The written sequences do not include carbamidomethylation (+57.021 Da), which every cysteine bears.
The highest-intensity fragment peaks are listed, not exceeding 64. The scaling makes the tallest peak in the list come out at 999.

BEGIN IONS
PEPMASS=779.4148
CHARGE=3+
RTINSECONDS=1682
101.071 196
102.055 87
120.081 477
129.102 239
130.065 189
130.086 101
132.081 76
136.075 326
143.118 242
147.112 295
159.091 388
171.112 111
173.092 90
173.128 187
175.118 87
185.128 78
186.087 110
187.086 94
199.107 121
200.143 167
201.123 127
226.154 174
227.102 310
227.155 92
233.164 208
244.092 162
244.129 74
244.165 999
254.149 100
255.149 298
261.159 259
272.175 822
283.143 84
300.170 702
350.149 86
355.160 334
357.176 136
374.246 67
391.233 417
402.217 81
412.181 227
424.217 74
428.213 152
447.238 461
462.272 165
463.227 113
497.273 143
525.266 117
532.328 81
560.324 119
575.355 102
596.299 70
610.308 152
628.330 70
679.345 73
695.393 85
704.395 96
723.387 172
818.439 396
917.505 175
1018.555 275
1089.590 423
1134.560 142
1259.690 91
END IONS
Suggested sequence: WLFIYPEQGIATVNELAFPK - 99%
PTMs: none | Chemical formula: C114H166N24O29 | Precursor mass error: -1.1 ppm | Cleavages seen: 16 of 19 | Neutral mass: 2335.223 Da
Annotation:
101.07: imm(Q)
102.06: imm(E)
120.08: imm(F)
129.10: y1-H2O
130.09: y1-NH3
136.08: imm(Y)
143.12: int(GI-CO)
147.11: y1
159.09: imm(W)
171.11: int(GI)
173.09: int(AT)
173.13: int(TV-CO)
185.13: int(IA)
186.09: int(QG)
199.11: int(PE-CO)
201.12: int(TV)
226.15: y2-H2O
227.10: int(PE)
233.16: int(LF-CO)
244.09: int(NE)
244.17: y2
261.16: int(LF)
272.18: a2
300.17: b2
355.16: int(PEQ)
357.18: int(NEL)
374.25: int(LFI)
391.23: y3
412.18: int(PEQG)
428.21: int(EQGI)
447.24: b3
462.27: y4
525.27: int(PEQGI)
532.33: a4
560.32: b4
575.36: y5
596.30: int(PEQGIA)
695.39: a5
704.40: y6
723.39: b5
818.44: y7
917.51: y8
1018.56: y9
1089.59: y10
1134.56: b9
1259.69: y12

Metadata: Digestion of the proteins employed trypsin. MS instrument: Q Exactive HF | fragmentation: HCD.